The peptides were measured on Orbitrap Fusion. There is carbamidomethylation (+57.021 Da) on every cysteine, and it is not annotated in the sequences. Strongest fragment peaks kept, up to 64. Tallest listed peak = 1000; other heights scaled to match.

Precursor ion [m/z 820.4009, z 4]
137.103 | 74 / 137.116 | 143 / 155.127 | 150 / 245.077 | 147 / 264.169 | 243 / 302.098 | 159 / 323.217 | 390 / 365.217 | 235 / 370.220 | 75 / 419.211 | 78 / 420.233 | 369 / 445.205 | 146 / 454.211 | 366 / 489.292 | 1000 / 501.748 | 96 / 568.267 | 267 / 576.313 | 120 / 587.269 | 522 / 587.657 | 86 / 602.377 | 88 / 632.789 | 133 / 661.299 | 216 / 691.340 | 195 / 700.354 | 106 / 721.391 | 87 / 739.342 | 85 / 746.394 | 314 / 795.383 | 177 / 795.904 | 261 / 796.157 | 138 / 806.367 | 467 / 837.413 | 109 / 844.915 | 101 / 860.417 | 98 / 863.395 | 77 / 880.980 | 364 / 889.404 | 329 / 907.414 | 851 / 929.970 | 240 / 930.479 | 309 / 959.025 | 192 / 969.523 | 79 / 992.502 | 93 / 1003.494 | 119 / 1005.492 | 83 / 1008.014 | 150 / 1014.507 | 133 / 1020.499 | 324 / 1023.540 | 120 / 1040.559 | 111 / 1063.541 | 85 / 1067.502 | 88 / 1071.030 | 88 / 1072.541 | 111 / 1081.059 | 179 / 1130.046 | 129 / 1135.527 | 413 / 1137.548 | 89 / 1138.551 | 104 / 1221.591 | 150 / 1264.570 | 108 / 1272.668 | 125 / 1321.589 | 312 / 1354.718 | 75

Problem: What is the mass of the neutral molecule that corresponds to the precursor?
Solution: From (m/z − 1.00728) × 4 we get 3277.574 Da.

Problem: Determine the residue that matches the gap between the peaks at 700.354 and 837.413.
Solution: A difference of 137.059 is observed; it matches histidine (H), residue mass 137.059.

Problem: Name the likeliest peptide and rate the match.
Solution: R[+10.0083]PTPNDDTLDEGVGLVHSNIATEHIPS[+79.9663]PAK[+8.0142] (firm)

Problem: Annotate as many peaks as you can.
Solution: 137.116 is y1-H2O, 155.127 is y1, 245.077 is int DE, 264.169 is b2, 302.098 is int DEG, 323.217 is y3, 365.217 is b3, 370.220 is y7-H3PO4^2, 419.211 is y7^2, 445.205 is b8-H2O^2, 454.211 is b8^2, 489.292 is y5-H3PO4, 501.748 is b9-H2O^2, 568.267 is b10^2, 576.313 is b5, 587.269 is y5, 602.377 is y6-H3PO4, 632.789 is b11^2, 661.299 is b12^2, 691.340 is b6, 700.354 is y6, 739.342 is b14^2, 746.394 is y14-H3PO4^2, 795.383 is y14^2, 806.367 is b7, 837.413 is y7, 844.915 is y15^2, 860.417 is b24^3, 880.980 is y17-H3PO4^2, 889.404 is b8-H2O, 907.414 is b8, 929.970 is y17^2, 930.479 is y17^2+i, 959.025 is y19-H3PO4^2, 969.523 is y9-H3PO4, 992.502 is a9, 1008.014 is y19^2, 1020.499 is b9, 1023.540 is y20-H3PO4^2, 1040.559 is y10-H3PO4, 1067.502 is y9, 1071.030 is b20^2, 1072.541 is y20^2, 1081.059 is y21-H3PO4^2, 1130.046 is y21^2, 1135.527 is b10, 1221.591 is b23^2, 1264.570 is b11, 1321.589 is b12, 1354.718 is y13-H3PO4

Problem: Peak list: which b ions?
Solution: b2, b3, b5, b6, b7, b8, b9, b10, b11, b12, b14, b20, b23 and b24.

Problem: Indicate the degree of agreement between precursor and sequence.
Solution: Since the calculated m/z is 820.4007, the error works out to +0.3 ppm.

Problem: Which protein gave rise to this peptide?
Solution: Hydroxymethylglutaryl-CoA synthase, cytoplasmic (HMGCS1, Q01581), residues 469 to 498.